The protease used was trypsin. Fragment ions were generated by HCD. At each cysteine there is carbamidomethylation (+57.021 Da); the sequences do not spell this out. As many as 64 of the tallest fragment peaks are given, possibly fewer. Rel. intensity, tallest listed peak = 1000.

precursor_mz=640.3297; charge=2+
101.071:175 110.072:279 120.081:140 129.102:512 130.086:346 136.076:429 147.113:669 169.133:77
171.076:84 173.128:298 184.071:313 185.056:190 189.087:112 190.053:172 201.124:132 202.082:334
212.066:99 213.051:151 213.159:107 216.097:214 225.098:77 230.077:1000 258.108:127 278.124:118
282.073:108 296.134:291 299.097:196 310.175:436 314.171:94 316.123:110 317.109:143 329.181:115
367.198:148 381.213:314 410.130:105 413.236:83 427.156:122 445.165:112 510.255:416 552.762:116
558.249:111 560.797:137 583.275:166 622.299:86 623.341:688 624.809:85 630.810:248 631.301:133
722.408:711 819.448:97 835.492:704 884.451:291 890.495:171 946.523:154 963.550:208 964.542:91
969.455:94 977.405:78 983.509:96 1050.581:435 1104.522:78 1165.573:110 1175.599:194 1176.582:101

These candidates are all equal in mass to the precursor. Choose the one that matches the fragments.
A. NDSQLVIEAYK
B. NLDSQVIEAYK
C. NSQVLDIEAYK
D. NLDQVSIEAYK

The answer is A.

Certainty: very high, 99%
Assignments: y1 +K (147.113); y2 +Y (310.175); y3 +A (381.213); y4 +E (510.255); y5 +I (623.341); y6 +V (722.408); y7 +L (835.492); y8 +Q (963.550); y9 +S (1050.581); b2 +ND (230.077); b3 +S (317.109); b4 +Q (445.165); b5 +L (558.249); y1-H2O (129.102); y1-NH3 (130.086); y8-NH3 (946.523); b2-H2O (212.066); b2-NH3 (213.051); b3-H2O (299.097); b4-H2O (427.156); a2 (202.082); internal LV (213.159); internal SQ (216.097); internal IEA (314.171); internal SQL (329.181); internal VIEA (413.236); imm. Q (101.071); imm. Y (136.076)